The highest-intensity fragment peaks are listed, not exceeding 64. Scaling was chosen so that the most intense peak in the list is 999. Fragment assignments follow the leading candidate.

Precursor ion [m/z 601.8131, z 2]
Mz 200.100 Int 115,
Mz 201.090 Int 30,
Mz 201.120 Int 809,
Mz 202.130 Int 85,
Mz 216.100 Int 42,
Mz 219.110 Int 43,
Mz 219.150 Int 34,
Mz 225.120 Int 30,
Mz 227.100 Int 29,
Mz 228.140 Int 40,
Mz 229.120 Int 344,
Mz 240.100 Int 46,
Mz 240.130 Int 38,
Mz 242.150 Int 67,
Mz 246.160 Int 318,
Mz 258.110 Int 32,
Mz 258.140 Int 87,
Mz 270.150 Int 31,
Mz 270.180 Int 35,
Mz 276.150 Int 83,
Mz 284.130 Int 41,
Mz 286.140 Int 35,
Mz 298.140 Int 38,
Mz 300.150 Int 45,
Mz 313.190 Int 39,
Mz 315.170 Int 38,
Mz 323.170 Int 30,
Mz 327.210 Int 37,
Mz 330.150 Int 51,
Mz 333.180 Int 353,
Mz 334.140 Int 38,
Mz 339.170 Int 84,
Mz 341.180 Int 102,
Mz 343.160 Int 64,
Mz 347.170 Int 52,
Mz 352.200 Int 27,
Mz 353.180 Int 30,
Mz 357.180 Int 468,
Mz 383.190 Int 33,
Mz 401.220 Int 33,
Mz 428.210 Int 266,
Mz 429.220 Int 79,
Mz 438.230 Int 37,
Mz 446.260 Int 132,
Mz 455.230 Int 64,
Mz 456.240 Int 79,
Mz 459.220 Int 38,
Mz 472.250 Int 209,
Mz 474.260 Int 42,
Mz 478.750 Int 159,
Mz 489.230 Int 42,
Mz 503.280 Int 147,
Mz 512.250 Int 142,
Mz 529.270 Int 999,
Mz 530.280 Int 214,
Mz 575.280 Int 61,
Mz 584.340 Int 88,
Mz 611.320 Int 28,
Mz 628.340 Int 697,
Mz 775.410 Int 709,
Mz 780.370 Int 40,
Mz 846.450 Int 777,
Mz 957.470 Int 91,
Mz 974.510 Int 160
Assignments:
  246.16 y2+
  472.25 y4+
  529.27 y5+
  628.34 y6+
  775.41 y7+
  846.45 y8+
  974.51 y9+
  229.12 b2+
  357.18 b3+
  428.21 b4+
  575.28 b5+
  957.47 b9+
  455.23 y4-NH3+
  512.25 y5-NH3+
  611.32 y6-NH3+
  478.75 y9-H2O++
  339.17 b3-H2O+
  201.12 a2+
  242.15 int(LQ)
  298.14 int(PEA)
  313.19 int(LQA)
  347.17 int(QAF)
  383.19 int(VGPE)
  401.22 int(FVGP)
Candidate: DLQAFVGPEAR, 99%
PTMs: none
Formula: C53H83N15O17
Calculated mass: 1201.6091 Da
Bonds covered: 7 of 10
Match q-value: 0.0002
Source protein: Amino acid transporter heavy chain SLC3A2 (Slc3a2, Q794F9)
Location: 122-132
Species: Rattus norvegicus
Neutral mass: 1201.612 Da
Peptide ends: one end was not made by the enzyme

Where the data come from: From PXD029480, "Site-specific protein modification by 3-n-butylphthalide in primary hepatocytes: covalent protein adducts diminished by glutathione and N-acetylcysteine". Sample: Rattus norvegicus. Proteolysis was carried out with trypsin. The instrument was Q Exactive HF-X.